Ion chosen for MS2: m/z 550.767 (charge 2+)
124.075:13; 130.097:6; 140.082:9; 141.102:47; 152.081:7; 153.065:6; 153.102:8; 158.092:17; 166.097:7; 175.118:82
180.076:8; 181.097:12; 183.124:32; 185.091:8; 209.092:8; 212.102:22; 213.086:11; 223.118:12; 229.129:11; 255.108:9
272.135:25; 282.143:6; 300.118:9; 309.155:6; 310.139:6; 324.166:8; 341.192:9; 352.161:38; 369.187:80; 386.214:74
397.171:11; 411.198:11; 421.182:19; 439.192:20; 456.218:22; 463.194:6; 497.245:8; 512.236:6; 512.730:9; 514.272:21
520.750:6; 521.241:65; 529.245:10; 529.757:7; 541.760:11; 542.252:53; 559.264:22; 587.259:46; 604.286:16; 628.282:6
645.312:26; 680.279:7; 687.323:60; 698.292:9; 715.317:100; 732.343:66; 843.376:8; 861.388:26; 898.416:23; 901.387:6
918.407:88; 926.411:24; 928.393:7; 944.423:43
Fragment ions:
m/z 715.32: b_6
m/z 918.41: y_8
m/z 175.12: y_1
m/z 369.19: b_3
m/z 386.21: y_3
m/z 732.34: y_6
m/z 687.32: a_6
m/z 542.25: precursor-NH3^2
m/z 587.26: b_5
m/z 352.16: b_3-NH3
m/z 183.12: b_1
m/z 861.39: y_7
m/z 645.31: y_5
m/z 272.14: y_2-NH3
m/z 926.41: b_8
m/z 898.42: a_8
m/z 212.10: internal PN
m/z 559.26: a_5
m/z 456.22: b_4
m/z 514.27: y_4
m/z 439.19: b_4-NH3
m/z 158.09: y_1-NH3
m/z 223.12: b_2-NH3
m/z 541.76: precursor-H2O^2
m/z 341.19: a_3
m/z 698.29: b_6-NH3
m/z 843.38: y_7-H2O
m/z 497.25: y_4-NH3
m/z 628.28: y_5-NH3
m/z 901.39: y_8-NH3
Match: (+26)-RGESMQPNR, probability 90%
Modified residues: an acetaldehyde adduct on the N-terminus
Matched intensity: 71%
Bond coverage: 7 of 8
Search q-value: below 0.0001
Protein match: Eukaryotic translation initiation factor 3 subunit G (EIF3G, O75821)
Location: 225-233
Organism: Homo sapiens
Observed mass: 1099.519 Da

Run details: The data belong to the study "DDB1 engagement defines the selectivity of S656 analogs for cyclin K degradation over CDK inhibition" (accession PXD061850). Sample from Homo sapiens. Experimental condition: strain: OCI-AML5; material: cells. The digesting enzyme was trypsin. Instrument: Q Exactive HF, HCD.